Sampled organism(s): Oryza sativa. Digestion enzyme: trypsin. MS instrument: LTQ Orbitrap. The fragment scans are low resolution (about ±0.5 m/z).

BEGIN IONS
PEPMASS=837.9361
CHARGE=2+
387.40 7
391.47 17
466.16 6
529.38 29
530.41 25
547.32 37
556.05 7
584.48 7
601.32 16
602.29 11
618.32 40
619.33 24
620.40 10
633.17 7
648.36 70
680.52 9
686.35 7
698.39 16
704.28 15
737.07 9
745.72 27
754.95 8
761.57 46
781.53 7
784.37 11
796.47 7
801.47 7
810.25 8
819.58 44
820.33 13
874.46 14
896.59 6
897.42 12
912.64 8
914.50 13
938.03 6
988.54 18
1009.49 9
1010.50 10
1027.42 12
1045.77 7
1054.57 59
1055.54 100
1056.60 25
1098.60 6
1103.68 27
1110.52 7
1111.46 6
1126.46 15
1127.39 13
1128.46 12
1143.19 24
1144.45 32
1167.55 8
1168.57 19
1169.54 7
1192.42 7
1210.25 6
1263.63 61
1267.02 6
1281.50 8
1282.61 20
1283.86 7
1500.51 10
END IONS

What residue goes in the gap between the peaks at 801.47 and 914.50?
The step is 113.03; leucine or isoleucine (L/I) has residue mass 113.08 and matches it.

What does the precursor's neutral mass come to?
1673.858 Da, where the mass equals 2 times (m/z − 1.00728).

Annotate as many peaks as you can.
ion	m/z
y(3)+	387.40
y(4)-H2O+	529.38
y(4)+	547.32
y(5)+	648.36
y(13)-H2O++	737.07
y(6)+	761.57
y(14)++	781.53
b(8)-NH3+	784.37
b(8)+	801.47
y(7)+	874.46
b(9)-H2O+	896.59
b(9)-NH3+	897.42
b(9)+	914.50
y(8)+	988.54
b(10)-H2O+	1009.49
b(10)-NH3+	1010.50
b(10)+	1027.42
y(9)+	1103.68
b(11)-H2O+	1110.52
y(10)+	1263.63

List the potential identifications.
- IAGGLC(cam)DNLLTC(cam)IVR | 99%

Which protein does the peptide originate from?
Phosphopantothenoylcysteine decarboxylase (HAL3, Q69K55), residues 114 to 128.

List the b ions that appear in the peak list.
b8, b9 and b10.